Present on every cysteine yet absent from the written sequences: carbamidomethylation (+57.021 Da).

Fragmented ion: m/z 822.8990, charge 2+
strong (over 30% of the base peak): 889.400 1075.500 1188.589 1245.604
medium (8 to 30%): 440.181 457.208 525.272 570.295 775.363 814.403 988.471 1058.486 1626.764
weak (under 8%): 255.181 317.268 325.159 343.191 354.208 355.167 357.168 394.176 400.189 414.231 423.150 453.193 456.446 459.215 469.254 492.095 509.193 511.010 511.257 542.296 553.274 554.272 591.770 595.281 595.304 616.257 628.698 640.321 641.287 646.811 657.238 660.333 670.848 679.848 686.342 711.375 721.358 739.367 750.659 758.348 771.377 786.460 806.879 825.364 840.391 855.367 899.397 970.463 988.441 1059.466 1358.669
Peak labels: 660.33 [y5]; 775.36 [y6]; 889.40 [y7]; 988.47 [y8]; 1075.50 [y9]; 1188.59 [y10]; 1245.60 [y11]; 1358.67 [y12]; 679.85 [y12++]; 400.19 [b4]; 457.21 [b5]; 570.30 [b6]; 970.46 [y8-H2O]; 1058.49 [y9-NH3]; 670.85 [y12-H2O++]; 440.18 [b5-NH3]; 739.37 [b8-NH3]; 542.30 [a6]
First choice: DGNLGLSVNDEEVQR (confidence 99%)
PTMs: none | Elemental formula: C66H109N21O28 | Monoisotopic mass: 1643.7751 Da | Error: +5.1 ppm | Backbone bonds with an ion: 8 of 14 | Neutral mass: 1643.783 Da | Order not shown by the fragments: D1-N3, E11-R15

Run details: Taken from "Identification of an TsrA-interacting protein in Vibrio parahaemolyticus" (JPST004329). The study asks how the small protein TsrA represses the type III secretion system 2 regulator VtrB in Vibrio parahaemolyticus. His-tagged TsrA on Ni-NTA beads was incubated with bacterial lysate, and a co-purifying band of about 17 kDa was cut from an SDS-PAGE gel and identified by LC-MS/MS. The sample: organism: Vibrio parahaemolyticus; strain: RIMD2210633. The sample was digested using trypsin.